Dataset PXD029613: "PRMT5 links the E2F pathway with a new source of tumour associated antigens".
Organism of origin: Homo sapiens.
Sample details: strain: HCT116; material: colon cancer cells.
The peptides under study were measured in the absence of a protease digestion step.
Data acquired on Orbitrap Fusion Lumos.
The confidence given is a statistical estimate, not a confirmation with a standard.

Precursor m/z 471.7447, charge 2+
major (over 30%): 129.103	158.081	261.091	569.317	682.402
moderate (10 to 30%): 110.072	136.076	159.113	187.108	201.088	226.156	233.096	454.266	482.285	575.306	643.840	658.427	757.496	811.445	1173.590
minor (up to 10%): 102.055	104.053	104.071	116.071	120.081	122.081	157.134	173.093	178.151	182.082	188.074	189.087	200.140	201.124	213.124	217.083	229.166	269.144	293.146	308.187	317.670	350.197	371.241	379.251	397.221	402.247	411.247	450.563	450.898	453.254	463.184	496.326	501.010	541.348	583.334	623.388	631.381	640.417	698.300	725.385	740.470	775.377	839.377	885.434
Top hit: MEISAHRV
Confidence: high, 99%
Calculated monoisotopic mass: 941.4753 Da
Precursor mass error: -0.5 ppm
Intensity explained: 33%
Backbone bonds with an ion: 5 of 7
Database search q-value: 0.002
Assigned peaks: [(102.055, "imm. E"), (104.053, "imm. M"), (110.072, "imm. H"), (233.096, "a(2)"), (261.091, "b(2)"), (397.221, "y(7)-H2O++"), (411.247, "y(3)"), (482.285, "y(4)"), (569.317, "y(5)"), (682.402, "y(6)"), (811.445, "y(7)")]